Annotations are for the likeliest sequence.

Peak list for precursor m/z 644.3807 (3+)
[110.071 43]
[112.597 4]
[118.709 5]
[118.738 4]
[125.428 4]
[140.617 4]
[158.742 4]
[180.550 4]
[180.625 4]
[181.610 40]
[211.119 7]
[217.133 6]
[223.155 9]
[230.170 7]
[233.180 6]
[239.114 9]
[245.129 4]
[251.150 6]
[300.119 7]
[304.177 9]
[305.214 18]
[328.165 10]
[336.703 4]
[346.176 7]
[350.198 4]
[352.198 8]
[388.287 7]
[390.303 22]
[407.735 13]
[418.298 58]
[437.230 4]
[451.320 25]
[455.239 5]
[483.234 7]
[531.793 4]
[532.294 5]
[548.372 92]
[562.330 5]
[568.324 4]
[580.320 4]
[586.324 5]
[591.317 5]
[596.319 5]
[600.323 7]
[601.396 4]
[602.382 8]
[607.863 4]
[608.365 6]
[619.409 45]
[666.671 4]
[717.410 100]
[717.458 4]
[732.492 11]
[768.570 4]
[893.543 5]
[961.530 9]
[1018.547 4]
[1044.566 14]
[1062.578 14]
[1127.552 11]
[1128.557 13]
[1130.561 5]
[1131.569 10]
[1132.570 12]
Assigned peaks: y1+ +K(+304.21) = 451.320, y2+ +P = 548.372, y3+ +A = 619.409, y4+ +L = 732.492, y8++ = 607.863, b1+ +(+304.21)-L = 418.298, b3+ +PS = 602.382, b4+ +D = 717.410, b6+ +PF = 961.530, b7+ +T = 1062.578, b8++ +H = 600.323, y3-H2O+ = 601.396, b7-H2O+ = 1044.566, b8-H2O++ = 591.317, a1+ = 390.303, TH-CO internal = 211.119, PF-CO internal = 217.133, HL-CO internal = 223.155, TH internal = 239.114, PF internal = 245.129, HL internal = 251.150, PSD internal = 300.119, PFT-H2O internal = 328.165, PFT internal = 346.176, THL internal = 352.198, PFTH internal = 483.234, PFTHL internal = 596.319, immonium H = 110.071, tag ion = 305.214
Candidate sequences:
1. (+304.21)-LPSDPFTHLAPK(+304.21), probability 0.99
Modifications: a TMTpro tag on the N-terminus and a TMTpro tag on K12 | Elemental formula: C78[13C]14H145N17[15N]4O23 | Theoretical neutral mass: 1930.1173 Da | Intensity explained: 71% | Backbone bonds with an ion: 9 of 11 | From protein: Endoribonuclease Dicer (DICER1, Q9UPY3) | Precursor neutral mass: 1930.120 Da

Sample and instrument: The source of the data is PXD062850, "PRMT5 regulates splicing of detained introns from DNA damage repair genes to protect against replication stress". The sample comes from Homo sapiens. Recorded for this sample: material: Merkel cell carcinoma cells. Digestion of the proteins employed trypsin. Acquired on Orbitrap Eclipse with HCD.